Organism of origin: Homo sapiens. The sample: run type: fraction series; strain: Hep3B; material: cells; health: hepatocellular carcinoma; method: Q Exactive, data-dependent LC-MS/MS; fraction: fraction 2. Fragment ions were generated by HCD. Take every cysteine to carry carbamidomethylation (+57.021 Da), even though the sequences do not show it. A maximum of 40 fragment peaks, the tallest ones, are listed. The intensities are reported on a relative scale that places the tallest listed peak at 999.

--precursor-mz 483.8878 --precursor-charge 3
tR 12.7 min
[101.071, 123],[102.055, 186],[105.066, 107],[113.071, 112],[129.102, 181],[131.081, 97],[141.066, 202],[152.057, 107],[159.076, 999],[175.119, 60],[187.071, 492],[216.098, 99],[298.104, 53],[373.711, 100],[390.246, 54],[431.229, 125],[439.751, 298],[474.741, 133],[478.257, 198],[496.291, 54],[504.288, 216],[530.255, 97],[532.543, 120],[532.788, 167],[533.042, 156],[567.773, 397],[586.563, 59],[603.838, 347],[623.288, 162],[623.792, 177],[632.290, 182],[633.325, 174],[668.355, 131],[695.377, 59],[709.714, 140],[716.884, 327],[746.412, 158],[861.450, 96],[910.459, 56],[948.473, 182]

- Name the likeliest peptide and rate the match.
  DAEGESDLENSRK
Estimated confidence: confident, 99%

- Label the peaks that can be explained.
  102.055 imm E, 129.102 y1-H2O, 159.076 a2, 187.071 b2, 298.104 b3-H2O, 373.711 y6²⁺, 390.246 y3, 431.229 y7²⁺, 474.741 y8²⁺, 504.288 y4, 530.255 y9-H2O²⁺, 567.773 y10²⁺, 623.288 y11-H2O²⁺, 623.792 y11-H2O²⁺ iso1, 632.290 y11²⁺, 633.325 y5, 746.412 y6, 861.450 y7, 948.473 y8

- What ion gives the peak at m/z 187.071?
  m/z 187.071: b2, the first 2 residues (DA), charge 1+.